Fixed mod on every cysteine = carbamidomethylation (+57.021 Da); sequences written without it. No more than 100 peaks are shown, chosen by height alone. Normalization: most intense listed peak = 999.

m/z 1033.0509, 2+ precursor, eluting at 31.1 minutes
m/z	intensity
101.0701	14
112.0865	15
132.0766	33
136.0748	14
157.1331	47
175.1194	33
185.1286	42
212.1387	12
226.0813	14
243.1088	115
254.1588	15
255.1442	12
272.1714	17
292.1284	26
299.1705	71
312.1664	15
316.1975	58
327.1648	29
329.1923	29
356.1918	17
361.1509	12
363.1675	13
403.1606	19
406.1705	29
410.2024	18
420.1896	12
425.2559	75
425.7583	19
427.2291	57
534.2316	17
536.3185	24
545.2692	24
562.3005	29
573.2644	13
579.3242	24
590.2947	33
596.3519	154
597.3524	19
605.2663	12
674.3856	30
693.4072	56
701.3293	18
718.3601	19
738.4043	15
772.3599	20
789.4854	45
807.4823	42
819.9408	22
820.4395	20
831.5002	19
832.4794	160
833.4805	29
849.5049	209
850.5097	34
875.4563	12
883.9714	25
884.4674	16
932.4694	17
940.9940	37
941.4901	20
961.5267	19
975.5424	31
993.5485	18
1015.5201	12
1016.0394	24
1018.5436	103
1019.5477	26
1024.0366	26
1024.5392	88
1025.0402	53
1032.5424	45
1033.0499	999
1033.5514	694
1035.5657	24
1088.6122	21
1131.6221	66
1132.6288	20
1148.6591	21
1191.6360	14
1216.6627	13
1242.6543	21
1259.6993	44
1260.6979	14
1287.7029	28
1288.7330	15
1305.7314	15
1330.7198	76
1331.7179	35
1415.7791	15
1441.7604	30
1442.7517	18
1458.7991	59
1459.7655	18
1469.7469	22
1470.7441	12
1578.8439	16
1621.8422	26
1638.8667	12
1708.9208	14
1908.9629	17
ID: ALNQYQAQLGEPRPGLGPR
Chance of being right: 99%
Calculated mass: 2064.0865 Da
Error: +0.4 ppm
Stretches of unproven order: A1-L2, A7-Q8, G10-E11, P12-R13, P14-L16
Peaks accounted for: imm. Q = 101.0701 | imm. R-NH3 = 112.0865 | imm. Y = 136.0748 | a2 = 157.1331 | y1 = 175.1194 | b2 = 185.1286 | NQ internal = 243.1088 | y2-H2O = 254.1588 | y2-NH3 = 255.1442 | y2 = 272.1714 | QY internal = 292.1284 | b3 = 299.1705 | y3-NH3 = 312.1664 | y3 = 329.1923 | LNQ internal = 356.1918 | YQA internal = 363.1675 | NQY internal = 406.1705 | b4-NH3 = 410.2024 | QYQ internal = 420.1896 | y4-NH3 = 425.2559 | b4 = 427.2291 | NQYQ internal = 534.2316 | a5 = 562.3005 | b5-NH3 = 573.2644 | y6-NH3 = 579.3242 | b5 = 590.2947 | y6 = 596.3519 | y6 isotope = 597.3524 | y13++ = 674.3856 | b6-NH3 = 701.3293 | b6 = 718.3601 | y14++ = 738.4043 | b7-NH3 = 772.3599 | y15++ = 819.9408 | y15++ isotope = 820.4395 | y8-NH3 = 832.4794 | y8-NH3 isotope = 833.4805 | y8 = 849.5049 | y8 isotope = 850.5097 | y16-NH3++ = 875.4563 | y16++ = 883.9714 | y16++ isotope = 884.4674 | y17-NH3++ = 932.4694 | y17++ = 940.9940 | y17++ isotope = 941.4901 | y9-NH3 = 961.5267 | y10-NH3 = 1018.5436 | y10-NH3 isotope = 1019.5477 | precursor-H2O++ = 1024.0366 | precursor-NH3++ = 1024.5392 | precursor-NH3++ isotope = 1025.0402 | precursor++ = 1033.0499 | precursor++ isotope = 1033.5514 | y10 = 1035.5657 | y11-NH3 = 1131.6221 | y11-NH3 isotope = 1132.6288 | y11 = 1148.6591 | y12-NH3 = 1259.6993 | y12-NH3 isotope = 1260.6979 | y13-NH3 = 1330.7198 | y13-NH3 isotope = 1331.7179 | a13 = 1441.7604 | a13 isotope = 1442.7517 | y14-NH3 = 1458.7991 | b13 = 1469.7469 | b13 isotope = 1470.7441 | y15-NH3 = 1621.8422 | y15 = 1638.8667

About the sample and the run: Recorded for this sample: run type: standard. MS2 fragmentation method: HCD. Sample: chemically synthesised peptides.